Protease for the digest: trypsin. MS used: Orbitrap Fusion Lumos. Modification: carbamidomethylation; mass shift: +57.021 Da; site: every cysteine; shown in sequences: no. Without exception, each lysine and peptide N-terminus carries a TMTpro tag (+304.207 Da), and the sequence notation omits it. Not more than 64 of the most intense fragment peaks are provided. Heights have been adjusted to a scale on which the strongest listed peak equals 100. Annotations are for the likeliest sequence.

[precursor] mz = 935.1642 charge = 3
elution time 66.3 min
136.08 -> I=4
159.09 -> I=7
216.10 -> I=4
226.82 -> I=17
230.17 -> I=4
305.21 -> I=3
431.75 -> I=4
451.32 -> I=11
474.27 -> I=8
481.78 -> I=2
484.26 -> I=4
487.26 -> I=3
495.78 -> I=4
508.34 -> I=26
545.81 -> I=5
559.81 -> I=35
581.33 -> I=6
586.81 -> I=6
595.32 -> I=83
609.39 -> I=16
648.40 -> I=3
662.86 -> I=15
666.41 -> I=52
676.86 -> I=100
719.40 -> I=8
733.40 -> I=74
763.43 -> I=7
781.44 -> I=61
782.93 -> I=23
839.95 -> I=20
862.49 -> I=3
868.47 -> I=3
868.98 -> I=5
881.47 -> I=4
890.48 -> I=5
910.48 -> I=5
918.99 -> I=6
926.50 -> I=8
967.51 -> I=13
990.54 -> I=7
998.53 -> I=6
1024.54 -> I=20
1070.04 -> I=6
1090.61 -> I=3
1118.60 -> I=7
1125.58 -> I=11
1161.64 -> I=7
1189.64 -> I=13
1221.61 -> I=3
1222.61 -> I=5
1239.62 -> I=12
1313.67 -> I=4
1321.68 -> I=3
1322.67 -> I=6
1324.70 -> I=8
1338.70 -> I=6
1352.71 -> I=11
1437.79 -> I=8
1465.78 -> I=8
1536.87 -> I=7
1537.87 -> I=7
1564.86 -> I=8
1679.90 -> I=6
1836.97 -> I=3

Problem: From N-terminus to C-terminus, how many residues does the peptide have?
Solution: A total of 21 residues.

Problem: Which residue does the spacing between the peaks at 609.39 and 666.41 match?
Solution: Delta = 57.02; match: glycine (G) (residue mass 57.02).

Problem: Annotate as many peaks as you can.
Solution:
  136.08 immonium Y
  159.09 immonium W
  216.10 int(NT)
  305.21 intact tag
  431.75 b5++
  451.32 y1
  484.26 y6++
  487.26 b7-NH3++
  495.78 b7++
  508.34 y2
  559.81 b8++
  586.81 b9-NH3++
  595.32 b9++
  609.39 y3
  648.40 y4-H2O
  666.41 y4
  676.86 b10++
  733.40 b11++
  763.43 y5-H2O
  781.44 y5
  782.93 b12++
  839.95 b13++
  862.49 b5
  881.47 b14-H2O++
  890.48 b14++
  910.48 b15-NH3++
  918.99 b15++
  967.51 y6
  990.54 b7
  1024.54 y7
  1090.61 a8
  1118.60 b8
  1125.58 y8
  1161.64 a9
  1189.64 b9
  1221.61 y9-H2O
  1222.61 y9-NH3
  1239.62 y9
  1321.68 y10-NH3
  1324.70 a10
  1338.70 y10
  1352.71 b10
  1437.79 a11
  1465.78 b11
  1536.87 a12
  1537.87 a12 iso1
  1564.86 b12
  1836.97 b15

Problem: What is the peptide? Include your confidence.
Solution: RMQAAGAQAYLVNTGWN[Deamidated]GTGK, secure